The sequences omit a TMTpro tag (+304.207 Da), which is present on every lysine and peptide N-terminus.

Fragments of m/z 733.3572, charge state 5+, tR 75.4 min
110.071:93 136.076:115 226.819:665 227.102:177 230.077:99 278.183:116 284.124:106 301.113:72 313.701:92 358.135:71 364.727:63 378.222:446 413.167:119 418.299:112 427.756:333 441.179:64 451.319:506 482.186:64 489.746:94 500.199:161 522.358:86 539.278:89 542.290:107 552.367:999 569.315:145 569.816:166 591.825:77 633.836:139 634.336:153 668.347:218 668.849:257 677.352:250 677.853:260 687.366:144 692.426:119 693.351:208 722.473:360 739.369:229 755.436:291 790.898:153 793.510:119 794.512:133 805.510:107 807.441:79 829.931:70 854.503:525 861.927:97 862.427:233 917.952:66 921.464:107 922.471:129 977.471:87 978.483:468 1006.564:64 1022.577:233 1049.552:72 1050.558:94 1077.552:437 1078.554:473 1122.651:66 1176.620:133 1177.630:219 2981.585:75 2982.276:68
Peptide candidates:
1. IHAEVPADESPEMTEGYEGFYHLASM(ox)K (high, 99%)
PTMs: oxidation on M26; Theoretical neutral mass: 3661.7566 Da; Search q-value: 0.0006; Neutral mass: 3661.750 Da; Order not fixed by the main ion series: P6-D8, P11-E15, G16-E18, G19-Y21, H22-M26
Assignments: {"y1 +K": 451.319, "y6": 1006.564, "y9(2+) +GFY": 687.366, "y12(2+) +GYE": 861.927, "b1 +I": 418.299, "b2(2+) +H": 278.183, "b3(2+) +A": 313.701, "b4 +E": 755.436, "b4(2+)": 378.222, "b5 +V": 854.503, "b5(2+)": 427.756, "b8(2+) +PAD": 569.315, "b9(2+) +E": 633.836, "b10(2+) +S": 677.352, "y4-64": 692.426, "y5-64": 805.510, "y12-64(2+)": 829.931, "internal PAD": 284.124, "internal PADE": 413.167, "internal PADES": 500.199, "imm(H)": 110.071, "imm(Y)": 136.076, "b8(2+) M+1": 569.816, "b9(2+) M+1": 634.336, "b10(2+) M+1": 677.853}

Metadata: Enzyme used for proteolysis: trypsin. Run on Orbitrap Fusion Lumos.